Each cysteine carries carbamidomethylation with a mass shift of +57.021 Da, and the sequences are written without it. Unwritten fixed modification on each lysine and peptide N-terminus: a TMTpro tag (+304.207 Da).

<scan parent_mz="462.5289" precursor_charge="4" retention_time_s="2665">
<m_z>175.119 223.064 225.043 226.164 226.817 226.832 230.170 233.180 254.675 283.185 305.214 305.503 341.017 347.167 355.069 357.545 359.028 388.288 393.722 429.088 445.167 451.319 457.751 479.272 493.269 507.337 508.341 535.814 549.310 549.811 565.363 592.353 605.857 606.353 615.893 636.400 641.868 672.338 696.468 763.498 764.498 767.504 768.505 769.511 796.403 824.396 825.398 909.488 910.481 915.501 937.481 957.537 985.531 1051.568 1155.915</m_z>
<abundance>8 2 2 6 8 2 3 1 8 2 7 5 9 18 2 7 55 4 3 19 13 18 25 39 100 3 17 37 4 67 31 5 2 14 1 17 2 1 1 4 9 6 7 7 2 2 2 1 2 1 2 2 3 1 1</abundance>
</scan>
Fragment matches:
y1+ 451.32
y1++ 226.16
y2+ 508.34
y2++ 254.68
y3+ 565.36
y3++ 283.19
y4+ 636.40
b2+ 592.35
b4++ 393.72
b6++ 457.75
b6+++ 305.50
b7+ 985.53
b7++ 493.27
b8++ 549.81
b9++ 606.35
b10++ 641.87
a7+ 957.54
tag ion 305.21
Assignment: RMGHAGAIIAGGK (prob. 0.99)
Mods: only the fixed ones
Molecular formula: C68[13C]14H141N21[15N]4O20S
Calculated monoisotopic mass: 1846.0857 Da
Matched intensity: 53%
Cleavages seen: 9 of 12

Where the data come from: Enzyme used for proteolysis: trypsin. The instrument was Orbitrap Fusion Lumos.